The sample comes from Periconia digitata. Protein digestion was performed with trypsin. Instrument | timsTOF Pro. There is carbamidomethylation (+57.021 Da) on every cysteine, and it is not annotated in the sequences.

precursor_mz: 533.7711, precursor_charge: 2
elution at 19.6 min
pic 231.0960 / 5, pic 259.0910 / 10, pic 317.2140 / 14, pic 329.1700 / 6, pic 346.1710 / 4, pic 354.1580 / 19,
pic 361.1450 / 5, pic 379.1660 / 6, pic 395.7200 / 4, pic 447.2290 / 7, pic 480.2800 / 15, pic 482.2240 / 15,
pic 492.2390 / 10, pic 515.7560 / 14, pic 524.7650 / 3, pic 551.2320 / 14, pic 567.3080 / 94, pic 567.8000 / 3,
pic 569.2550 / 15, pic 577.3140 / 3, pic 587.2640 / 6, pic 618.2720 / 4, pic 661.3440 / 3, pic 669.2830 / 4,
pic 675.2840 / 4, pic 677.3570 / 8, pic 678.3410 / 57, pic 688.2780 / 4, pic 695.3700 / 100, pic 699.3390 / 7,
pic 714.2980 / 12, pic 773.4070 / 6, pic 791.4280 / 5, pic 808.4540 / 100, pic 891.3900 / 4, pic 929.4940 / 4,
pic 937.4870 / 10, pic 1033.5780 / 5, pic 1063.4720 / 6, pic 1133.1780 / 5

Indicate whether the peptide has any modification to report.
No, there is none to report.

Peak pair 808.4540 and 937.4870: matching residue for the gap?
Here the gap is 129.0330, a match for glutamate (E) with its residue mass of 129.0426.

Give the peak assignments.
[(231.0960, "a2"), (259.0910, "b2"), (317.2140, "y3"), (354.1580, "b3-H2O"), (395.7200, "y7-H2O++"), (480.2800, "y4"), (482.2240, "b4-H2O"), (492.2390, "internal LQSY"), (524.7650, "p-H2O++"), (567.3080, "y5"), (569.2550, "b5-H2O"), (587.2640, "b5"), (677.3570, "y6-H2O"), (678.3410, "y6-NH3"), (695.3700, "y6"), (791.4280, "y7-NH3"), (808.4540, "y7"), (937.4870, "y8")]

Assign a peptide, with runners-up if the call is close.
EELQSYIGK
ID confidence: high
Alternative assignments: n/a

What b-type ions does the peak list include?
b2 and b5.

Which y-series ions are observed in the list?
y3, y4, y5, y6, y7 and y8.

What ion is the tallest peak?
The peak at m/z 695.3700 is the ion y6, which here means the last 6 residues (QSYIGK), charge 1+.

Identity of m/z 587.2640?
m/z 587.2640, ion b5, the first 5 residues (EELQS), charge 1+.